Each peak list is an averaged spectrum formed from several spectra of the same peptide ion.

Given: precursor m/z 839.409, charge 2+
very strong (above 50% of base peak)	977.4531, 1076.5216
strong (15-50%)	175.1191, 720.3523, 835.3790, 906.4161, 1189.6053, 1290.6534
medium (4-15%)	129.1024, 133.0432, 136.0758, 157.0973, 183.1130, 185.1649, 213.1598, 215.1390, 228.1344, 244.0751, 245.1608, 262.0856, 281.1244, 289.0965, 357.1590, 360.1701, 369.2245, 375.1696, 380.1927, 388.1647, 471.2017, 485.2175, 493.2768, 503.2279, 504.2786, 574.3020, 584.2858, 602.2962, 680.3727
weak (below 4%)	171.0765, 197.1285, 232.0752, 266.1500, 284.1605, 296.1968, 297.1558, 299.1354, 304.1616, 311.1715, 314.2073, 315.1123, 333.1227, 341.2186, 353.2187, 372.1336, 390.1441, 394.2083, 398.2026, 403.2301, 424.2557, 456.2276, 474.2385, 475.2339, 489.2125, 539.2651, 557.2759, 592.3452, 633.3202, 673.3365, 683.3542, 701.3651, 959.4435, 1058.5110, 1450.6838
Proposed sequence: VGAC[+57.0215]TLVAADSETVER
Estimated confidence: confident
Runners-up: none in contention
Molecular formula: C68H116N20O27S; Share of listed intensity explained: 80%; Residues the ladder does not order: V1-G2
Fragment annotation:
mz,ion
129.10,a(2)
133.04,imm(C(cam))
157.10,b(2)
175.12,y(1)
185.16,internal LV-28
197.13,internal TL-18
213.16,internal LV
215.14,internal TL
228.13,b(3)
232.08,internal AC[+57.0215]
244.08,internal C[+57.0215]T-18
262.09,internal C[+57.0215]T
289.10,internal GAC[+57.0215]
296.20,internal TLV-18
304.16,y(2)
314.21,internal TLV
315.11,internal AC[+57.0215]T-18
333.12,internal AC[+57.0215]T
357.16,internal C[+57.0215]TL-18
360.17,a(4)
375.17,internal C[+57.0215]TL
388.16,b(4)
390.14,internal GAC[+57.0215]T
403.23,y(3)
471.20,b(5)-18
474.24,internal C[+57.0215]TLV
489.21,b(5)
504.28,y(4)
574.30,a(6)
584.29,b(6)-18
602.30,b(6)
633.32,y(5)
683.35,b(7)-18
701.37,b(7)
720.35,y(6)
835.38,y(7)
906.42,y(8)
959.44,y(9)-18
977.45,y(9)
1058.51,y(10)-18
1076.52,y(10)
1189.61,y(11)
1290.65,y(12)
1450.68,y(13)

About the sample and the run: The sample was sourced from Escherichia coli. Precursor fragmentation: HCD.